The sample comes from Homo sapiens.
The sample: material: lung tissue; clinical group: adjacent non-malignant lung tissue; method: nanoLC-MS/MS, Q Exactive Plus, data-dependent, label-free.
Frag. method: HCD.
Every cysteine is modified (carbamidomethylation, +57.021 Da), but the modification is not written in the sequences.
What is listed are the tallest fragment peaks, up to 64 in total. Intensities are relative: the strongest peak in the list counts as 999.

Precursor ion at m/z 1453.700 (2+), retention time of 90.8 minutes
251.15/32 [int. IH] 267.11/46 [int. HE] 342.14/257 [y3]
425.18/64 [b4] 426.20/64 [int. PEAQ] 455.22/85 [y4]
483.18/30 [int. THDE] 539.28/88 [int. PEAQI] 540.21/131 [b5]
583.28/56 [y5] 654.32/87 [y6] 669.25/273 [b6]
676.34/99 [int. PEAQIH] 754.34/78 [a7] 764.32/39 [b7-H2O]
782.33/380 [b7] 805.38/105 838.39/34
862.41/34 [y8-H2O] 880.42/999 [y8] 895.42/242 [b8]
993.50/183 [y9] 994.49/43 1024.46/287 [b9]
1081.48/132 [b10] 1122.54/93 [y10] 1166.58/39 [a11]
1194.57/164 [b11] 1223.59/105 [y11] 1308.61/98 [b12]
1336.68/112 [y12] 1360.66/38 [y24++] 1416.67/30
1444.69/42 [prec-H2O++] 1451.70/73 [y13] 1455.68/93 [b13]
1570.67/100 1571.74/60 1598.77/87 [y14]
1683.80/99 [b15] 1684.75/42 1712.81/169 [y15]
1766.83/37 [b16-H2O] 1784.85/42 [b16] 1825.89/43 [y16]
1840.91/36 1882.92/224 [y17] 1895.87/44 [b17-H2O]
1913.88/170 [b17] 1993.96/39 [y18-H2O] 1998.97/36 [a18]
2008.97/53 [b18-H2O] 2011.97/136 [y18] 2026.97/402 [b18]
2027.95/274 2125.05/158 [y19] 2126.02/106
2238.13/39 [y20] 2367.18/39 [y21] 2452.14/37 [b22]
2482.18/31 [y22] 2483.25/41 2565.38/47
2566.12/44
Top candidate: ADTHDEILEGLNFN[Deamidated]LTEIPEAQIHEG [90%]
Modifications: deamidation on N14; Molecular formula: C126H192N32O47; Monoisotopic mass: 2905.3618 Da; Matched intensity: 87%; Bonds covered: 20 of 25; Protein match: Alpha-1-antitrypsin (SERPINA1, P01009); Position in protein: 94-119; Order not fixed by the main ion series: A1-D2, T3-H4, P19-E20, H24-G26